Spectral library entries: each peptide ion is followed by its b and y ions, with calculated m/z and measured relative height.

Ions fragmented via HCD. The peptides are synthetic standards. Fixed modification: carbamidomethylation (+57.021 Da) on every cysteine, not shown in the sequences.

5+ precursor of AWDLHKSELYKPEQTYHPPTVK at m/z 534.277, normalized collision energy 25
(147.113 23) [y1]
(258.124 92) [b2]
(271.171 100) [y5++]
(339.700 8) [y6++]
(373.151 20) [b3]
(376.198 5) [b6++]
(419.714 3) [b7++]
(432.891 20) [y11+++]
(444.282 13) [y4]
(475.589 6) [y12+++]
(484.235 6) [b8++]
(486.235 3) [b4]
(529.944 5) [y13+++]
(533.272 12) [b13+++]
(535.785 5) [y9++]
(540.777 6) [b9++]
(541.334 66) [y5]
(567.638 19) [y14+++]
(600.306 6) [y10++]
(609.641 4) [b15+++]
(610.653 14) [y15+++]
(622.309 6) [b10++]
(623.294 6) [b5]
(639.663 63) [y16+++]
(648.833 57) [y11++]
(678.393 7) [y6]
(682.362 19) [y17+++]
(686.356 15) [b11++]
(709.681 25) [b17+++]
(728.048 8) [y18+++]
(751.389 6) [b6]
(794.412 4) [y13++]
(804.085 5) [y20+++]
(808.066 12) [b20+++]
(995.489 10) [b16++]

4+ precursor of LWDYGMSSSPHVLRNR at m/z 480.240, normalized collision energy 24
(175.119 3) [y1]
(300.171 21) [b2]
(384.879 3) [y10+++]
(415.198 4) [b3]
(446.267 22) [y7++]
(489.783 18) [y8++]
(501.921 4) [y13+++]
(533.299 39) [y9++]
(576.815 100) [y10++]
(602.290 4) [y15+++]
(635.282 16) [b5]
(642.336 23) [y11++]
(670.846 71) [y12++]
(752.378 10) [y13++]
(766.323 3) [b6]

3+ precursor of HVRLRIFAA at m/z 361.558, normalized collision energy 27
(161.092 22) [y2]
(197.121 5) [b3++]
(331.714 25) [b5++]
(388.256 18) [b6++]
(423.769 17) [y7++]
(461.790 77) [b7++]
(473.303 100) [y8++]
(497.309 59) [b8++]
(506.320 11) [b4]

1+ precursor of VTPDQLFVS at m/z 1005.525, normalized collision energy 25
(201.123 2) [b2]
(298.176 1) [b3]
(352.187 1) [y3]
(413.203 1) [b4]
(465.271 1) [y4]
(541.262 14) [b5]
(593.329 5) [y5]
(654.346 59) [b6]
(801.414 95) [b7]
(805.409 100) [y7]
(900.483 99) [b8]
(906.457 5) [y8]

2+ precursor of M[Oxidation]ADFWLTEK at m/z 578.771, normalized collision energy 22
(147.113 16) [y1]
(219.080 85) [b2]
(276.155 20) [y2]
(334.107 39) [b3]
(377.203 62) [y3]
(412.221 3) [y6++]
(469.735 2) [y7++]
(481.175 20) [b4]
(490.287 44) [y4]
(667.254 14) [b5]
(676.366 49) [y5]
(780.339 16) [b6]
(823.435 50) [y6]
(881.386 5) [b7]
(938.462 100) [y7]
(1009.499 27) [y8]

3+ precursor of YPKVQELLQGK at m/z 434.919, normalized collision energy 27
(147.113 6) [y1]
(195.113 1) [b3++]
(204.134 9) [y2]
(223.142 1) [y4++]
(261.123 1) [b2]
(279.684 1) [y5++]
(308.676 1) [b5++]
(332.193 7) [y3]
(373.198 2) [b6++]
(389.218 1) [b3]
(429.740 1) [b7++]
(445.277 17) [y4]
(488.287 2) [b4]
(521.816 14) [y9++]
(558.361 9) [y5]
(570.343 100) [y10++]
(578.822 1) [b10++]
(616.345 2) [b5]
(687.404 6) [y6]
(745.388 6) [b6]
(815.462 5) [y7]
(858.472 2) [b7]
(914.531 14) [y8]
(971.556 1) [b8]
(1042.625 1) [y9]

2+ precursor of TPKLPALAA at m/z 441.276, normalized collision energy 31
(161.092 55) [y2]
(199.108 3) [b2]
(269.173 5) [b5++]
(274.176 1) [y3]
(304.692 7) [b6++]
(327.203 7) [b3]
(361.234 4) [b7++]
(396.753 2) [b8++]
(440.287 24) [b4]
(442.266 1) [y5]
(537.340 3) [b5]
(608.377 100) [b6]
(683.445 1) [y7]
(721.461 69) [b7]
(792.498 5) [b8]

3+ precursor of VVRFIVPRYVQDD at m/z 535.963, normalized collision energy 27
(134.045 25) [y1]
(199.144 1) [b2]
(249.072 32) [y2]
(251.660 1) [b4++]
(308.202 6) [b5++]
(355.245 1) [b3]
(357.737 3) [b6++]
(377.130 2) [y3]
(406.263 1) [b7++]
(446.712 3) [y7++]
(476.199 1) [y4]
(484.314 4) [b8++]
(502.314 3) [b4]
(565.845 4) [b9++]
(615.380 65) [b10++]
(615.398 65) [b5]
(679.409 100) [b11++]
(704.373 1) [y11++]
(714.466 11) [b6]
(736.922 54) [b12++]
(753.907 1) [y12++]
(892.416 15) [y7]
(991.484 1) [y8]